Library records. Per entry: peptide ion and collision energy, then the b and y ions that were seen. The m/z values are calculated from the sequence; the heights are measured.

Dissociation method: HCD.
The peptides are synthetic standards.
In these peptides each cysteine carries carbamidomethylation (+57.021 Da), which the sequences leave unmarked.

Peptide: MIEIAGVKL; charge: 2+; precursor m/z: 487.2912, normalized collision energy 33
m=132.102 i=3 (y1)
m=245.132 i=38 (b2)
m=260.197 i=51 (y2)
m=359.265 i=5 (y3)
m=374.174 i=27 (b3)
m=416.287 i=20 (y4)
m=487.324 i=37 (y5)
m=600.408 i=31 (y6)
m=729.451 i=100 (y7)
m=842.535 i=26 (y8)

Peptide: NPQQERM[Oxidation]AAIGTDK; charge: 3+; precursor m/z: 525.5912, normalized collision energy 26
m=147.113 i=13 (y1)
m=212.103 i=13 (b2)
m=262.140 i=4 (y2)
m=267.150 i=9 (y5^2)
m=340.162 i=13 (b3)
m=377.186 i=4 (b6^2)
m=420.209 i=39 (y4)
m=450.703 i=4 (b7^2)
m=468.220 i=4 (b4)
m=486.222 i=13 (b8^2)
m=489.755 i=35 (y9^2)
m=521.740 i=17 (b9^2)
m=533.293 i=57 (y5)
m=554.277 i=48 (y10^2)
m=604.330 i=22 (y6)
m=618.306 i=100 (y11^2)
m=675.367 i=9 (y7)
m=682.335 i=65 (y12^2)
m=730.862 i=30 (y13^2)

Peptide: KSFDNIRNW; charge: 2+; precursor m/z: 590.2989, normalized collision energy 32
m=205.097 i=3 (y1)
m=216.134 i=8 (b2)
m=319.140 i=3 (y2)
m=363.203 i=3 (b3)
m=431.233 i=3 (b7^2)
m=475.241 i=11 (y3)
m=478.230 i=8 (b4)
m=488.254 i=5 (b8^2)
m=588.325 i=8 (y4)
m=702.368 i=38 (y5)
m=705.357 i=1 (b6)
m=817.395 i=27 (y6)
m=861.458 i=3 (b7)
m=964.464 i=51 (y7)
m=1051.496 i=100 (y8)